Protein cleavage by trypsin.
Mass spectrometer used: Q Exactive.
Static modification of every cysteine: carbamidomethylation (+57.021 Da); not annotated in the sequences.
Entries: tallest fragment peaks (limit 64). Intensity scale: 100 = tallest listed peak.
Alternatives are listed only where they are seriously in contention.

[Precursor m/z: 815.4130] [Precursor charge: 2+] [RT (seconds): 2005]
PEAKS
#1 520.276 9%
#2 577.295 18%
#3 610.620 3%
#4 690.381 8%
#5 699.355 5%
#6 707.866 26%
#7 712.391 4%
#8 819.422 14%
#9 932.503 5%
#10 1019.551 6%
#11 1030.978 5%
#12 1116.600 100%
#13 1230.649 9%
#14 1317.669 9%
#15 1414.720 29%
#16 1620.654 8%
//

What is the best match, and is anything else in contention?
1. TNPSNPSIELGPEFK	99%

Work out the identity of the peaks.
* 520.28 = y4+
* 577.30 = y5+
* 690.38 = y6+
* 699.36 = y13-NH3++
* 707.87 = y13++
* 819.42 = y7+
* 932.50 = y8+
* 1019.55 = y9+
* 1116.60 = y10+
* 1230.65 = y11+
* 1317.67 = y12+
* 1414.72 = y13+

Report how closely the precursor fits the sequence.
theoretical_mz=815.4096; error=+4.2 ppm.

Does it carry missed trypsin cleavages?
No missed sites.

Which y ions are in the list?
y4, y5, y6, y7, y8, y9, y10, y11, y12 and y13.